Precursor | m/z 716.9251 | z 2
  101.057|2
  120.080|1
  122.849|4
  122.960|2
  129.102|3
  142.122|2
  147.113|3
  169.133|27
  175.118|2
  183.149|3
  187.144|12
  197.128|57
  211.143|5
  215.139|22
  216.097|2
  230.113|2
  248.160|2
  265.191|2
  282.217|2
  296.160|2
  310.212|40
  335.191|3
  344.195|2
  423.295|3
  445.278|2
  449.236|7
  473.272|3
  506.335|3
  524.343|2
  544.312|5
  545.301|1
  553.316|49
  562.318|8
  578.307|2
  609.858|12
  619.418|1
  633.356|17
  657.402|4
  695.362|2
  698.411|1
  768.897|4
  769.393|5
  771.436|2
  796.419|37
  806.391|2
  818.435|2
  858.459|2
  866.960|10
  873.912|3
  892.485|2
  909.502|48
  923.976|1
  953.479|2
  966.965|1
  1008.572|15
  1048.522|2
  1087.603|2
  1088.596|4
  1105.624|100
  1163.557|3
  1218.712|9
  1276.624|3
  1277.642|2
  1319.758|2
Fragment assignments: y1 147.11; y2 248.16; y3 335.19; y4 449.24; y5 562.32; y6 633.36; y7 796.42; y8 909.50; y9 1008.57; y10 1105.62; y10^2 553.32; y11 1218.71; y11^2 609.86; y12 1319.76; b2 215.14; b5 524.34; y1-H2O 129.10; y5-H2O 544.31; y10-H2O 1087.60; y10-NH3 1088.60; b2-H2O 197.13; b3-H2O 310.21; b5-H2O 506.34; b6-H2O 619.42; a2 187.14; internal-LP-CO 183.15; internal-LP 211.14; internal-LPVL 423.30; internal-PVLY 473.27
Leading candidate: LTLPVLYALNSTK
Probability correct: 99%
Modified residues: none | Calculated monoisotopic mass: 1431.8337 Da | Error: +1.3 ppm | Explained intensity: 81% | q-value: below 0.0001 | Stretches of unproven order: none

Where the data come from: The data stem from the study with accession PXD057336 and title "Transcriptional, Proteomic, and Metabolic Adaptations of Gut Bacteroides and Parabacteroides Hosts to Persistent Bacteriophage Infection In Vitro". Proteins were cut into peptides with trypsin. For these measurements the instrument was Orbitrap Exploris 480 and fragmentation was done by HCD.